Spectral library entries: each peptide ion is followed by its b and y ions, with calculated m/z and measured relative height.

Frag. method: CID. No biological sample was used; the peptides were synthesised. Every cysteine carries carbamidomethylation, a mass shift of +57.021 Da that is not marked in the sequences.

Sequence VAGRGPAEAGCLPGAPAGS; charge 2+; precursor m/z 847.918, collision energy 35
331.161[32] = y4
384.235[2] = b4
402.198[3] = y5
405.217[1] = b9(2+)
441.257[1] = b5
459.220[1] = y6
538.310[6] = b6
556.273[72] = y7
570.285[1] = b12(2+)
609.347[6] = b7
618.811[1] = b13(2+)
647.322[1] = b14(2+)
669.357[12] = y8
682.841[17] = b15(2+)
731.367[4] = b16(2+)
734.354[1] = y16(2+)
738.389[14] = b8
762.865[15] = y17(2+)
766.886[25] = b17(2+)
795.396[21] = b18(2+)
798.383[1] = y18(2+)
809.426[12] = b9
829.387[7] = y9
866.448[3] = b10
886.409[5] = y10
957.446[8] = y11
1026.479[10] = b11
1086.488[4] = y12
1139.563[100] = b12
1157.526[1] = y13
1236.615[2] = b13
1254.578[1] = y14
1293.637[3] = b14
1311.600[2] = y15
1364.674[74] = b15
1461.727[1] = b16
1467.701[1] = y16
1524.722[1] = y17
1589.785[1] = b18

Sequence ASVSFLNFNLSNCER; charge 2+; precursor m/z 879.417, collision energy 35
258.145[1] = b3
304.162[4] = y2
345.177[2] = b4
464.192[16] = y3
492.245[7] = b5
520.235[1] = y8(2+)
577.256[4] = y9(2+)
578.235[30] = y4
605.329[8] = b6
633.798[4] = y10(2+)
665.267[100] = y5
707.333[8] = y11(2+)
719.372[8] = b7
750.849[24] = y12(2+)
778.351[40] = y6
800.383[15] = y13(2+)
843.899[5] = y14(2+)
866.441[16] = b8
892.394[68] = y7
980.484[9] = b9
1039.463[55] = y8
1093.568[36] = b10
1153.505[85] = y9
1180.600[8] = b11
1266.590[41] = y10
1294.643[7] = b12
1413.658[12] = y11
1454.673[4] = b13
1500.690[6] = y12
1583.716[9] = b14
1599.758[1] = y13
1686.790[1] = y14

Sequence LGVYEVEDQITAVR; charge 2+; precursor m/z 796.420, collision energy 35
270.181[4] = b3
274.187[8] = y2
345.224[24] = y3
401.725[1] = y7(2+)
433.245[4] = b4
446.272[48] = y4
466.246[1] = y8(2+)
515.780[1] = y9(2+)
559.356[22] = y5
562.287[13] = b5
580.301[1] = y10(2+)
661.356[28] = b6
661.833[28] = y11(2+)
687.415[23] = y6
711.367[2] = y12(2+)
802.442[40] = y7
905.425[11] = b8
931.484[100] = y8
1030.553[75] = y9
1033.484[14] = b9
1146.568[27] = b10
1159.595[40] = y10
1247.615[17] = b11
1318.652[7] = b12
1322.659[19] = y11
1417.721[18] = b13
1421.727[1] = y12
1478.749[1] = y13